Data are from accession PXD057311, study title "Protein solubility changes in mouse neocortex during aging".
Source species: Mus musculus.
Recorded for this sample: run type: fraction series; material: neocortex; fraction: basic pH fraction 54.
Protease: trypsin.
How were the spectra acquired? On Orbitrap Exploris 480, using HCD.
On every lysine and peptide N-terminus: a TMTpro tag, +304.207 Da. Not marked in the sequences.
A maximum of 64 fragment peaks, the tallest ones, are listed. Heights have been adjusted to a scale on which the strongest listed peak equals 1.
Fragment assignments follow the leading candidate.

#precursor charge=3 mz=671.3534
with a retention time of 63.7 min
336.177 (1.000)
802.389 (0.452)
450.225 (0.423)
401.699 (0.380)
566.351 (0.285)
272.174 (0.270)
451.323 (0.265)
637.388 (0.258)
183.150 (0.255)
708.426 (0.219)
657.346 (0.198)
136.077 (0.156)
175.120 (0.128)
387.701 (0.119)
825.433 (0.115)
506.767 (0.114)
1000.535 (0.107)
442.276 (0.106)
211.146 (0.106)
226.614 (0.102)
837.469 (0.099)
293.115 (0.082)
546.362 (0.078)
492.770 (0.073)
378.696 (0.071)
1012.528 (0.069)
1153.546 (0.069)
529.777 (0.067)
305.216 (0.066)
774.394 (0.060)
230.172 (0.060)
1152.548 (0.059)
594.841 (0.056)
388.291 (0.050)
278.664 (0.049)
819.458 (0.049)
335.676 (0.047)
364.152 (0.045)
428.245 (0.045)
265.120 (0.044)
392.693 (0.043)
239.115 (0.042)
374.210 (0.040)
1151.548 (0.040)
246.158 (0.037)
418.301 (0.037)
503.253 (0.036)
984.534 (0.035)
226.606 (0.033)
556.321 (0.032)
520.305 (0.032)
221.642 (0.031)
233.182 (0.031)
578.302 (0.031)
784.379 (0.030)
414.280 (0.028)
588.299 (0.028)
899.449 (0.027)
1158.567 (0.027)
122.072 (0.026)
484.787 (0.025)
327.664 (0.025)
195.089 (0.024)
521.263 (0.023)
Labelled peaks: 451.32 = y1; 566.35 = y2; 637.39 = y3; 708.43 = y4; 837.47 = y5; 1000.54 = y6; 442.28 = b1; 221.64 = b1^2; 556.32 = b2; 278.66 = b2^2; 336.18 = b3^2; 802.39 = b4; 401.70 = b4^2; 899.45 = b5; 450.23 = b5^2; 1012.53 = b6; 506.77 = b6^2; 588.30 = b7^2; 819.46 = y5-H2O; 327.66 = b3-NH3^2; 784.38 = b4-H2O; 392.69 = b4-H2O^2; 1158.57 = b7-NH3; 414.28 = a1; 774.39 = a4; 984.53 = a6; 183.15 = PI-CO internal; 211.15 = PI internal; 265.12 = YE-CO internal; 293.12 = YE internal; 364.15 = YEA internal; 374.21 = PIY internal; 503.25 = PIYE internal; 136.08 = immonium Y; 305.22 = tag ion
Best match: HNDMPIYEAADK 0.99
Theoretical neutral mass: 2011.0330 Da; Mass error: +2.7 ppm; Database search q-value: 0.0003